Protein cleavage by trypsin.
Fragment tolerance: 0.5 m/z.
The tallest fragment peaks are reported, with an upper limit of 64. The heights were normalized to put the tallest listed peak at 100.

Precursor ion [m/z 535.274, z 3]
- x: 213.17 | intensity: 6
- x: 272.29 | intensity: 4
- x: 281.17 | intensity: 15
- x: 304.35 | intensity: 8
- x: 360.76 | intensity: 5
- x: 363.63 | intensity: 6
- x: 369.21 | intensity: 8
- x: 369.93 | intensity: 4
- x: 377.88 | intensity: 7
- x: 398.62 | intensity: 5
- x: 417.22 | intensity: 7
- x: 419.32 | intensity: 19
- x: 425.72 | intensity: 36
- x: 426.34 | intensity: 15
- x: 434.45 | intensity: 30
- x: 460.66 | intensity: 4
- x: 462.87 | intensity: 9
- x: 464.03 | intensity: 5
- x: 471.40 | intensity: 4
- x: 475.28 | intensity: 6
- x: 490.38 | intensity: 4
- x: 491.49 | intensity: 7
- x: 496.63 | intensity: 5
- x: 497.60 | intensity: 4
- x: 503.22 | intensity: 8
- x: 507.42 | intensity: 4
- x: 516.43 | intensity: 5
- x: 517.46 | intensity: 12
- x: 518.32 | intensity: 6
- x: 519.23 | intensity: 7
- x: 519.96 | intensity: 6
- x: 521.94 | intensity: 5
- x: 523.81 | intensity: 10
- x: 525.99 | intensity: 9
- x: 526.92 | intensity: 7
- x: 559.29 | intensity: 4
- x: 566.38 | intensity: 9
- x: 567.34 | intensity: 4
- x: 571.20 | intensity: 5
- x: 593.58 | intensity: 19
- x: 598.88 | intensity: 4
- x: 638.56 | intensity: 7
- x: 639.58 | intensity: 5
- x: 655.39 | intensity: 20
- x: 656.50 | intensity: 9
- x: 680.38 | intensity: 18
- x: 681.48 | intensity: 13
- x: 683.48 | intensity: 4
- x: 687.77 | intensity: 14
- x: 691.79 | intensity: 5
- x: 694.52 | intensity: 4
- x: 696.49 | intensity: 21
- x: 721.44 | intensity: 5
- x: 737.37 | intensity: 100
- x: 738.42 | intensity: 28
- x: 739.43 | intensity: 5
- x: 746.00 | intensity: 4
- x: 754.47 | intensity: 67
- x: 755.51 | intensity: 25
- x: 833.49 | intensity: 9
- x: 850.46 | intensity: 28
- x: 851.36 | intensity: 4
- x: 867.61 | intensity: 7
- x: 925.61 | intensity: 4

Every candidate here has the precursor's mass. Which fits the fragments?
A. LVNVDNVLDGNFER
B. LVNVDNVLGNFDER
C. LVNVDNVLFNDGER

Answer: B

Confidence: 0.99
Peak identities:
213.17,b2
304.35,y2
377.88,b7++
419.32,y3
425.72,y7++
426.34,b4
434.45,b8++
462.87,b9++
475.28,y8++
519.96,b10++
566.38,y4
567.34,y4 iso1
593.58,b11++
655.39,b6
656.50,b6 iso1
680.38,y5
696.49,y12++
737.37,y6
738.42,y6 iso1
746.00,y13++
754.47,b7
755.51,b7 iso1
833.49,y7-NH3
850.46,y7
851.36,y7 iso1
867.61,b8